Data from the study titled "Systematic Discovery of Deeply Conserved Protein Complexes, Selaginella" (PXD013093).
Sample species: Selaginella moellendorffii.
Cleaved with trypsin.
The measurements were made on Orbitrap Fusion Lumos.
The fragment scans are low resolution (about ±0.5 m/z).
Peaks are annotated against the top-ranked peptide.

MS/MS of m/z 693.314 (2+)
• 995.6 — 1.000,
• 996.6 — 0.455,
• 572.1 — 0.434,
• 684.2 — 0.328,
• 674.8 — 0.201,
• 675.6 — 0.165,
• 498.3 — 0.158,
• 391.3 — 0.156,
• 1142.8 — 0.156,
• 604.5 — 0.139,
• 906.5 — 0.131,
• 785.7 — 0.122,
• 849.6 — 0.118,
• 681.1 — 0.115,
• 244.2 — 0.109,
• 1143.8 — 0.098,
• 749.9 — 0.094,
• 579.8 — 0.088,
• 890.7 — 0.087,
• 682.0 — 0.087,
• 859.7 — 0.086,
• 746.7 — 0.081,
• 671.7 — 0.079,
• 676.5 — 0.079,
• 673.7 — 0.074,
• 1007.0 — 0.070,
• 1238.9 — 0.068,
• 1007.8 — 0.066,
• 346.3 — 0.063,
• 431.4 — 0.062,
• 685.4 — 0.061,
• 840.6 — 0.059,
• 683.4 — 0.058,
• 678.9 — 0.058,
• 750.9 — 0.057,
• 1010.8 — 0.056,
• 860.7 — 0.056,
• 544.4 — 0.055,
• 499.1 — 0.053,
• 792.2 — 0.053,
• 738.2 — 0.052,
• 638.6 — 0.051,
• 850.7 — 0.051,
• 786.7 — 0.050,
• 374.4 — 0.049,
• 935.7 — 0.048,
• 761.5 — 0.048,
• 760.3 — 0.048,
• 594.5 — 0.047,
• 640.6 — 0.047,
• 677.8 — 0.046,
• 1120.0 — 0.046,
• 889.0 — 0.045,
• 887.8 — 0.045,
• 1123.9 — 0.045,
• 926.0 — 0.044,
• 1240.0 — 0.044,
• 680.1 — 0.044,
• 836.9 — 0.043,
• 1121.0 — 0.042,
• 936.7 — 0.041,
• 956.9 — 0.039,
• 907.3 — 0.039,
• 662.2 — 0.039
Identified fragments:
995.6 → y8
498.3 → y8²⁺
1142.8 → y9 +F
572.1 → y9²⁺
244.2 → b2 +GW
391.3 → b3 +F
761.5 → b6 +PC[Carbamidomethyl]L
890.7 → b7 +E
684.2 → prec-H2O²⁺
996.6 → y8 13C
1143.8 → y9 13C
Proposed peptide: GWFPC[Carbamidomethyl]LEFSDK
Match probability: 0.98
Intensity explained: 46%; Bond coverage: 4 of 10; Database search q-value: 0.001; Source protein: Ribulose bisphosphate carboxylase small subunit, chloroplastic (RBCS, D8RKP5); Residues: 95-105; Measured neutral mass: 1384.613 Da; Order not fixed by the main ion series: G1-W2, P4-L6, F8-K11